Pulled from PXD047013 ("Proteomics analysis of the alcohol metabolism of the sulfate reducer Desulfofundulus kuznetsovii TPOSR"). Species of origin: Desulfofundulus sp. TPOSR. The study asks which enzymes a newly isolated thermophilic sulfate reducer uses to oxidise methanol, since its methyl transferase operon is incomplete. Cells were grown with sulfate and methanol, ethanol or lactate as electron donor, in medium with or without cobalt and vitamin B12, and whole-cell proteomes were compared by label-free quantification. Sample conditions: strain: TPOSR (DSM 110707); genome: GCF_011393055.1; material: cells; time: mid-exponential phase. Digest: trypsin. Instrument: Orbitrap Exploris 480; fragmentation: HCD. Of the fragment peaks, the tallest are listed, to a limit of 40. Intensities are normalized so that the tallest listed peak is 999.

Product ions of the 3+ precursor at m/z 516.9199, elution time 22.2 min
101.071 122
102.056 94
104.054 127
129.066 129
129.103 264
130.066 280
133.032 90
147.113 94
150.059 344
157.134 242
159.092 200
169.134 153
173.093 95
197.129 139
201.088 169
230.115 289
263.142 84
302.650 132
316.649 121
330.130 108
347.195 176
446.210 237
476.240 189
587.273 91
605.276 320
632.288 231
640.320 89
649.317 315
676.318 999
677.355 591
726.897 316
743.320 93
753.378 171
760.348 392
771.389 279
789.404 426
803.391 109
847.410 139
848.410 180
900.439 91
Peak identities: 147.113 (y1 +K) | 347.195 (y3 +AE) | 476.240 (y4 +E) | 605.276 (y5 +E) | 676.318 (y6 +A) | 789.404 (y7 +I) | 446.210 (b4) | 632.288 (b5 +W) | 316.649 (b5++) | 760.348 (b6 +Q) | 129.103 (y1-H2O) | 130.066 (y2-NH3++) | 587.273 (y5-H2O) | 771.389 (y7-H2O) | 900.439 (y8-NH3) | 743.320 (b6-NH3) | 173.093 (int. AE-CO) | 201.088 (int. AE) | 330.130 (int. AEE) | 101.071 (Q immonium) | 102.056 (E immonium) | 104.054 (M immonium) | 159.092 (W immonium)
Proposed peptide: KMADWQIAEEAEK
Estimated confidence: 99%
Modified residues: none; Calculated monoisotopic mass: 1547.7290 Da; Matched intensity: 60%; Backbone bonds with an ion: 8 of 12; Source protein: Formate--tetrahydrofolate ligase (fhs, A0A1M6DXT7); Position in protein: 7-19; Order not shown by the fragments: K1-D4, A11-E12